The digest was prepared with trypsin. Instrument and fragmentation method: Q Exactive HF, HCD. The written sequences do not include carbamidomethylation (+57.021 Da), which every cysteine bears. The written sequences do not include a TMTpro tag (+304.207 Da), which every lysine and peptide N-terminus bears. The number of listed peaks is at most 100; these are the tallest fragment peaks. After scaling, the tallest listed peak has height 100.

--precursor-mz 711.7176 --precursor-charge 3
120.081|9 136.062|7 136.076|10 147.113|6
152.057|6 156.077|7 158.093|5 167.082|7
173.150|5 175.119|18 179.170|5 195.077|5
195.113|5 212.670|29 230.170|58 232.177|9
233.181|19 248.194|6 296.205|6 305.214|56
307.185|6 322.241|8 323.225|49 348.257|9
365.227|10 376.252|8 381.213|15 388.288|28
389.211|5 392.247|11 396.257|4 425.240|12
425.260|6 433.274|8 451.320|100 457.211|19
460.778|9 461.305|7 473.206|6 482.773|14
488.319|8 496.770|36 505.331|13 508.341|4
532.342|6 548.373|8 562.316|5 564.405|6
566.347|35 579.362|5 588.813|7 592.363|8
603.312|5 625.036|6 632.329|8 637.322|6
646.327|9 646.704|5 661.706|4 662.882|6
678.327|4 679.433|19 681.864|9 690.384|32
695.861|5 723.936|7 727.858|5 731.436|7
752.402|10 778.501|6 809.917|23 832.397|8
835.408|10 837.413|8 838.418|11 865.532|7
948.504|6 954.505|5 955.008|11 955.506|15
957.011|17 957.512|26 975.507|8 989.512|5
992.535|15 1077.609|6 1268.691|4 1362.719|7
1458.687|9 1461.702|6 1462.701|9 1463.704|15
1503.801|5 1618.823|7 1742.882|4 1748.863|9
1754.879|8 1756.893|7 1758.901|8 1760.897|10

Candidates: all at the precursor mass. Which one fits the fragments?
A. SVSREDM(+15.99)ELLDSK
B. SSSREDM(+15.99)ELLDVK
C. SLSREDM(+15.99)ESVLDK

The answer is C. Totals of matched b and y ions: 2 for A, 4 for B and 13 for C.

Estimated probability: 0.99
Fragment assignments: 305.214 whole tag | 392.247 b1 | 433.274 y5^2+ | 451.320 y1 | 496.770 b6^2+ | 505.331 b2 | 566.347 y2 | 592.363 b3 | 678.327 b9^2+ | 679.433 y3 | 690.384 precursor-64^3+ | 727.858 b10^2+ | 731.436 b4-17 | 778.501 y4 | 865.532 y5 | 975.507 b6-17 | 992.535 b6 | 1077.609 y7-64 | 1503.801 b11-64 | 1618.823 b12-64